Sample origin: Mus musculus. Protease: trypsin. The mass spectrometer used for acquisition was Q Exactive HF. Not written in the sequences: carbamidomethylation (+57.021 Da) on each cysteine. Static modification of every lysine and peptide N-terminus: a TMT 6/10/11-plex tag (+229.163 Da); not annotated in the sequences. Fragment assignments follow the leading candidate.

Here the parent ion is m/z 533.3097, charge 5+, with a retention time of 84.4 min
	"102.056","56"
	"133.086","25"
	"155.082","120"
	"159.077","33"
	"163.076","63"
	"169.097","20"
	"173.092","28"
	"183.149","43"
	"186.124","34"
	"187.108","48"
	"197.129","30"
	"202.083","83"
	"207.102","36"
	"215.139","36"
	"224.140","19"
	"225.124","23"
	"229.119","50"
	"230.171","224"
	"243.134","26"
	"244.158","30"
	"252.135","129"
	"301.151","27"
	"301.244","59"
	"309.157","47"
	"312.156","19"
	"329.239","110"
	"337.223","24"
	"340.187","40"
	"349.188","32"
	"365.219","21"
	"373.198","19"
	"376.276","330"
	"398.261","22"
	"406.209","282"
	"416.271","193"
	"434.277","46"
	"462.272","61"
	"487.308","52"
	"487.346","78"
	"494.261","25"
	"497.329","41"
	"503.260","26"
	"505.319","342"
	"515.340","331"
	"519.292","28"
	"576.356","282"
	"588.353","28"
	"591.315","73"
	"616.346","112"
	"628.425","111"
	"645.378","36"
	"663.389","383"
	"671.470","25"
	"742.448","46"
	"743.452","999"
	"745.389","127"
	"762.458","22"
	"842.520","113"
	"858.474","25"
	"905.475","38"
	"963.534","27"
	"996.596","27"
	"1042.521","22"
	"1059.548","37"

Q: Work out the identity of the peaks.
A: 102.056 is imm E; 155.082 is int PG; 159.077 is int SA; 169.097 is int SV-H2O; 187.108 is int SV; 197.129 is int VP; 202.083 is int SN; 215.139 is int IE-CO; 225.124 is int IE-H2O; 229.119 is int LD; 230.171 is tag ion; 243.134 is int IE; 244.158 is y2-H2O 2+; 252.135 is int PGP; 301.151 is int SNV; 301.244 is a1; 309.157 is int GPPG; 312.156 is int DVP; 329.239 is b1; 340.187 is int PIE; 349.188 is int PGPP; 365.219 is int PGPI; 376.276 is y1; 398.261 is b2-H2O; 406.209 is int PGPPG; 416.271 is b2; 462.272 is int PPGPI; 487.308 is y2-H2O; 487.346 is a3; 494.261 is int PGPIE; 497.329 is b3-H2O; 503.260 is int PGPPGP; 505.319 is y2; 515.340 is b3; 576.356 is y3; 591.315 is int PPGPIE; 628.425 is b4; 645.378 is y4-H2O; 663.389 is y4; 743.452 is b5; 762.458 is y5; 842.520 is b6; 963.534 is y7; 996.596 is b8

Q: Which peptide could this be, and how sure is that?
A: VSVLDVPGPPGPIEISNVSAEK (99%)